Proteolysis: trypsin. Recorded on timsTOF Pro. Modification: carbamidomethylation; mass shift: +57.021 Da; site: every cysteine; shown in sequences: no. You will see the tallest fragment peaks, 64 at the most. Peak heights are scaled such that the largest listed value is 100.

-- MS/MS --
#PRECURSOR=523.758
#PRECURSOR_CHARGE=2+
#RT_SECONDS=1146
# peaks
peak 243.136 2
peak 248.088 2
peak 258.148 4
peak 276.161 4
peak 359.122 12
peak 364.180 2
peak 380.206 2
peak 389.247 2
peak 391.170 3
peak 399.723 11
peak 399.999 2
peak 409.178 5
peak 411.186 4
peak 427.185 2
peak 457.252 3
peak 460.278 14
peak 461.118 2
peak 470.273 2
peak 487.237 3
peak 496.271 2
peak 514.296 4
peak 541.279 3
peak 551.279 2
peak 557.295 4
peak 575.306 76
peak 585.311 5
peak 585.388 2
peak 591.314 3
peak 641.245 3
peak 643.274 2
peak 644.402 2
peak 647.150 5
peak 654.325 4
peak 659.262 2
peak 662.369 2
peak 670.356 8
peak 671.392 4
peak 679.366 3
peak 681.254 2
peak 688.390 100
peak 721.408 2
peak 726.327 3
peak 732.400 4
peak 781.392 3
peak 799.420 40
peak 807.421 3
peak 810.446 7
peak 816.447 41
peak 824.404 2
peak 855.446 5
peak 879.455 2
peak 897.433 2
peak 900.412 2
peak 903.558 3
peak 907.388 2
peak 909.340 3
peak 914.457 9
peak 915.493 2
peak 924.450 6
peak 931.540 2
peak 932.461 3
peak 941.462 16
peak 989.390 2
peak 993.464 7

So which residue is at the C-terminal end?
Lysine [K].

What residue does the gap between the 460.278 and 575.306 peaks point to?
They sit 115.028 apart, and that matches aspartate (D) (residue mass 115.027).

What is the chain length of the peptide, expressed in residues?
The peptide has 9 residues.

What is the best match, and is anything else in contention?
#1 DDQLDALEK	99%

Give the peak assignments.
y3 = 389.247, y4 = 460.278, y5 = 575.306, y6 = 688.390, y7 = 816.447, b3 = 359.122, y2-H2O = 258.148, y5-H2O = 557.295, y7-NH3 = 799.420, y7-H2O 2+ = 399.723, y8-NH3 = 914.457, b6-NH3 = 641.245, int. LE = 243.136

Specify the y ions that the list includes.
y3, y4, y5, y6 and y7.

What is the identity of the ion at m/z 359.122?
The ion at m/z 359.122 is b3, corresponding to the first 3 residues (DDQ), charge 1+.

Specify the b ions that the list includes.
b3.